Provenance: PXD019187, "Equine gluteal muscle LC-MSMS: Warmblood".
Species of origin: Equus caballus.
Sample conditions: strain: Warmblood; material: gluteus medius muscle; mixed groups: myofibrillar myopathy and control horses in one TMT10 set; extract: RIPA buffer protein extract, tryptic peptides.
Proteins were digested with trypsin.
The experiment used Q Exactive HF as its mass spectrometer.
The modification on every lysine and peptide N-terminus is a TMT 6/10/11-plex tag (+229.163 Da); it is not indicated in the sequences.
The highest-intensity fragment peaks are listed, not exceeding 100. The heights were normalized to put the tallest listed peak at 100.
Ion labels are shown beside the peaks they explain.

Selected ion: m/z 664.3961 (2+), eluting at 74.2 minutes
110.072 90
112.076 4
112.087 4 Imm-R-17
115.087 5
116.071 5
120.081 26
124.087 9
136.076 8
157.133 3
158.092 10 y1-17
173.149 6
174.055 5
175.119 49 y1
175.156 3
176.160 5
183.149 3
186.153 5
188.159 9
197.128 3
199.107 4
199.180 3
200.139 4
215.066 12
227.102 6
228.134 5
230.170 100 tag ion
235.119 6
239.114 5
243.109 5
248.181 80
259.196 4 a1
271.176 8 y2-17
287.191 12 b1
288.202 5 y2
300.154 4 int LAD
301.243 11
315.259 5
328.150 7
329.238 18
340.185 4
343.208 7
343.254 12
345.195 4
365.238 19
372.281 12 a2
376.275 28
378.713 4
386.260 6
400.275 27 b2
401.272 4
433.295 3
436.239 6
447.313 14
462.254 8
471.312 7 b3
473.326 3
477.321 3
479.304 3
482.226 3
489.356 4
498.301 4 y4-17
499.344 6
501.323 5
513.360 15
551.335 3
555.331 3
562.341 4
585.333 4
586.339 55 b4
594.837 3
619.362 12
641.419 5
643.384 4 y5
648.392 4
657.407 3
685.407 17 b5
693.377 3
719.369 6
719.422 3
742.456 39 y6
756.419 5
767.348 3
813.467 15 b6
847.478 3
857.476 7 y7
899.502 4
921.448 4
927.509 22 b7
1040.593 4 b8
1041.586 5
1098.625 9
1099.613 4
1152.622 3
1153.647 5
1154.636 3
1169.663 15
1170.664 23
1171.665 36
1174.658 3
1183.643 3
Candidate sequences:
1. GLADVQNLLR (prob. 0.99)
Chemical formula: C55[13C]4H103N16[15N]O17
Precursor error: -3.5 ppm
Cleavages seen: 9 of 9
Taxon: Equus caballus
Observed mass: 1326.778 Da
Order taken from the database: none